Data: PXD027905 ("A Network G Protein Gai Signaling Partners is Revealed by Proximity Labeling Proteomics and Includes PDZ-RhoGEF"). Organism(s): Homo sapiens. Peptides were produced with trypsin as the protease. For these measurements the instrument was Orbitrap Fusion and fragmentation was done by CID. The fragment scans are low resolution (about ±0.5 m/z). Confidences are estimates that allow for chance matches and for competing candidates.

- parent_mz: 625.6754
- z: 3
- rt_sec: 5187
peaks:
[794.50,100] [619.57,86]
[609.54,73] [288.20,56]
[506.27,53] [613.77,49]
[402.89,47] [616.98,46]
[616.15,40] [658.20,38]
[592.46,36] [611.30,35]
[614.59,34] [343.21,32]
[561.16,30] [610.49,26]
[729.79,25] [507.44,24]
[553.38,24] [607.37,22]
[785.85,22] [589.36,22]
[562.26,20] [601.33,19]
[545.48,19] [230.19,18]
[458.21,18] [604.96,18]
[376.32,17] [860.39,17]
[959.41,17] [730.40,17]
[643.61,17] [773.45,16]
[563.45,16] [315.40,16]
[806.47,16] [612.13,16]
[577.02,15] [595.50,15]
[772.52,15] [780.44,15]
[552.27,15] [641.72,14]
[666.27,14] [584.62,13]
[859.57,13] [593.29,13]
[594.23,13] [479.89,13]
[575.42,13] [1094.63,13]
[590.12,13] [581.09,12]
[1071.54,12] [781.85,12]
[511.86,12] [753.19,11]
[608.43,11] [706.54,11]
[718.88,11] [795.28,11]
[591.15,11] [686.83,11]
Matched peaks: 288.20 [y2 +LR], 545.48 [y4 +QE], 658.20 [y5 +L], 772.52 [y6 +N], 479.89 [y8++ +GE], 1071.54 [y9 +L], 402.89 [b5++], 552.27 [b8++ +LGE], 609.54 [b9++ +N], 729.79 [b11++ +LQ], 794.50 [b12++ +E], 619.57 [p-H2O+++]
Match: [TMT6plex]-RSTTELGENLQELR (prob. 0.95)
Calculated monoisotopic mass: 1874.0060 Da | Precursor error: -0.9 ppm | Matched intensity: 33% | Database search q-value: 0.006 | Source protein: Utrophin (UTRN, P46939) | Position in protein: 2110-2123 | Protein's organism: Homo sapiens | Precursor neutral mass: 1874.004 Da | Residues the ladder does not order: R1-E5, G7-E8, L13-R14